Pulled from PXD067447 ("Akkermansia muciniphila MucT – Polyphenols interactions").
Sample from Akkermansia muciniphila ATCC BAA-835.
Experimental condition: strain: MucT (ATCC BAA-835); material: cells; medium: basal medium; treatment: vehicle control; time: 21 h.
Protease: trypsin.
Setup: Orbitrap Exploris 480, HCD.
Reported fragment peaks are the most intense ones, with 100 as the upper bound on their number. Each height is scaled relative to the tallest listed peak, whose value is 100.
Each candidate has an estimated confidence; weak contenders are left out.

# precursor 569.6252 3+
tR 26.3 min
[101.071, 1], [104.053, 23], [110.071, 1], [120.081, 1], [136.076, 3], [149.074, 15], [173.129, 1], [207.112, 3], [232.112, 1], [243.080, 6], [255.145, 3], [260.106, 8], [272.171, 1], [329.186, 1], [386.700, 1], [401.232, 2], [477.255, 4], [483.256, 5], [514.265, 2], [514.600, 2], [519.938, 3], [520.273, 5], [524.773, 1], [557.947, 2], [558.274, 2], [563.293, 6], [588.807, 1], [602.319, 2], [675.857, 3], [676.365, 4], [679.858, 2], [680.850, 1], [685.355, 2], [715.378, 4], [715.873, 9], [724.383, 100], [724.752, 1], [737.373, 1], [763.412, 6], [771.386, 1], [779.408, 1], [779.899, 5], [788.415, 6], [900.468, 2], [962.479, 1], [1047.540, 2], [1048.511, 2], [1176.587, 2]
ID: MQPFRFHSIYQPR
Reliability: 70%
Not ruled out: MQPFRFHSLYQPR (confidence 30%)
Observed mass: 1705.854 Da
Labelled peaks for the first candidate:
724.38 y11²⁺
104.05 imm M
715.87 y11-NH3²⁺
260.11 b2
763.41 y6
243.08 b2-NH3
563.29 y4
788.42 y12²⁺
483.26 y11³⁺
779.90 y12-NH3²⁺
715.38 y11-H2O²⁺
675.86 y10²⁺
255.15 y2-NH3
136.08 imm Y
900.47 y7
1047.54 y8
401.23 internal PFR
602.32 y9²⁺
685.36 internal PFRFH
272.17 y2
232.11 a2
110.07 imm H
120.08 imm F
779.41 y12-H2O²⁺
101.07 imm Q